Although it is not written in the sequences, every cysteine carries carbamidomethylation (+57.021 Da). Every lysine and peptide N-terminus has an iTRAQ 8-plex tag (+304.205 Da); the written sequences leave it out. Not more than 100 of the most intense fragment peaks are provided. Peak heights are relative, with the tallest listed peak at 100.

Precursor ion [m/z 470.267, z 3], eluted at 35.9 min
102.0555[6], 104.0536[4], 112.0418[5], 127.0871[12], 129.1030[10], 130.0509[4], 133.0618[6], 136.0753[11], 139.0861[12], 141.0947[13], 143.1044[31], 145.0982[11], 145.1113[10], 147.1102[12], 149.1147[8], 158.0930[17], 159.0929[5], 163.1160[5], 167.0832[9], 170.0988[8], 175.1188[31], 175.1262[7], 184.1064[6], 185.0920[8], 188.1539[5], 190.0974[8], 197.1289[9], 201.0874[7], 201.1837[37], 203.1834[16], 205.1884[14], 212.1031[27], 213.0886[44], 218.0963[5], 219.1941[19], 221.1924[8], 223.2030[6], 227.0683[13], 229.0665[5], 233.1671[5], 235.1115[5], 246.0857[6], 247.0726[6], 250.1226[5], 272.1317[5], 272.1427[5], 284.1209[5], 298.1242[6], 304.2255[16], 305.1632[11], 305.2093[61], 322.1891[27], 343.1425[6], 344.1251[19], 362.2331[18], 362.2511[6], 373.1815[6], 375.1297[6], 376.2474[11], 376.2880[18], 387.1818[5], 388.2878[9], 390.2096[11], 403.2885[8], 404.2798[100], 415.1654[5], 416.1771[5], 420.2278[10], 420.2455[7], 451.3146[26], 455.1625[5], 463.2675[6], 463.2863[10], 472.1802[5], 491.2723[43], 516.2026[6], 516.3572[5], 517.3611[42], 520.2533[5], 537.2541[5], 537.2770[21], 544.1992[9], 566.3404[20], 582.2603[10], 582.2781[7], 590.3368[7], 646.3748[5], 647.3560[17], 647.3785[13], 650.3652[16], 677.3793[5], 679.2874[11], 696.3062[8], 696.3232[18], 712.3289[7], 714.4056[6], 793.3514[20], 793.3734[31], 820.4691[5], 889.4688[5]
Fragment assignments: y1 at 175.1188, y2 at 322.1891, y4 at 582.2781, y5 at 696.3062, y6 at 793.3734, b1 at 404.2798, b2 at 517.3611, y1-NH3 at 158.0930, y2-NH3 at 305.1632, y5-NH3 at 679.2874, a1 at 376.2880, int. PNM at 343.1425, imm E at 102.0555, imm M at 104.0536
Candidate sequences:
  VIVPNMEFR 0.99
PTMs: only the fixed ones | Calculated mass: 1407.7851 Da | Cleavages seen: 7 of 8 | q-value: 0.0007 | Protein: Exportin-2 (CSE1L, A0ABI7ZRW1) | Position in protein: 376-384 | Protein's organism: Felis catus | Precursor neutral mass: 1407.779 Da | Order not shown by the fragments: M6-E7

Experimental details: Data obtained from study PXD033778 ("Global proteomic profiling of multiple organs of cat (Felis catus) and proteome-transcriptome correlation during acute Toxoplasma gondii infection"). Sample species: Felis catus. The sample: time: 7 days post-infection. The protease used was trypsin. Source instrument: TripleTOF 5600.